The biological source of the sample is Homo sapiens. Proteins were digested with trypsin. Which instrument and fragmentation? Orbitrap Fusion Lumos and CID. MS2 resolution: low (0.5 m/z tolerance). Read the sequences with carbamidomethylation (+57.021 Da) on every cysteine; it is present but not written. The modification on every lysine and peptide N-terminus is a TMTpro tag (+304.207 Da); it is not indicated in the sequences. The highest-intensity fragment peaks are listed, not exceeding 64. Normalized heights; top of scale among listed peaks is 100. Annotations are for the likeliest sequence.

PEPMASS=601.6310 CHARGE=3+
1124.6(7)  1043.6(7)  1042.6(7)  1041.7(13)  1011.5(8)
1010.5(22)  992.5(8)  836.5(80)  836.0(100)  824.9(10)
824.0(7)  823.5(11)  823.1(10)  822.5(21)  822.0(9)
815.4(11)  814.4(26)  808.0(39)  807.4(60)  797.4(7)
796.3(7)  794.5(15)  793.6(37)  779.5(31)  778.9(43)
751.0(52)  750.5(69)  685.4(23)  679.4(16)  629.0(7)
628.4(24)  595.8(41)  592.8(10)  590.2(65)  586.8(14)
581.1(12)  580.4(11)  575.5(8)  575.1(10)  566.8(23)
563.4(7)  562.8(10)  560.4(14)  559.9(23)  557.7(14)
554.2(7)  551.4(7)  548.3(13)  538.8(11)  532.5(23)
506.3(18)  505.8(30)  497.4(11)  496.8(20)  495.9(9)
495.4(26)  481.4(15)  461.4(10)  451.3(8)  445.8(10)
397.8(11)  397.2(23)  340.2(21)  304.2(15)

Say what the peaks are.
304.2 -> y4, 451.3 -> y5 +F, 548.3 -> y6 +P, 685.4 -> y7 +H, 814.4 -> y8 +E, 1010.5 -> y10 +PV, 505.8 -> y10++, 1124.6 -> y11 +N, 562.8 -> y11++, 461.4 -> b2 +GV, 532.5 -> b3 +A, 679.4 -> b4 +M[+15.9949], 793.6 -> b5 +N, 495.4 -> b7++ +PV, 559.9 -> b8++ +E, 628.4 -> b9++ +H, 750.5 -> b11++ +PF, 778.9 -> b12++ +G, 807.4 -> b13++ +G, 836.0 -> b14++ +G, 796.3 -> y8-H2O, 992.5 -> y10-H2O, 595.8 -> prec-H2O+++, 794.5 -> b5 13C, 815.4 -> y8 13C, 1011.5 -> y10 13C

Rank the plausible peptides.
GVAM[+15.9949]NPVEHPFGGGN
Conf.: confident

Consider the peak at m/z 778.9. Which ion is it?
The peak at m/z 778.9 is the ion b12++, which here means the first 12 residues (GVAMNPVEHPFG), charge 2+.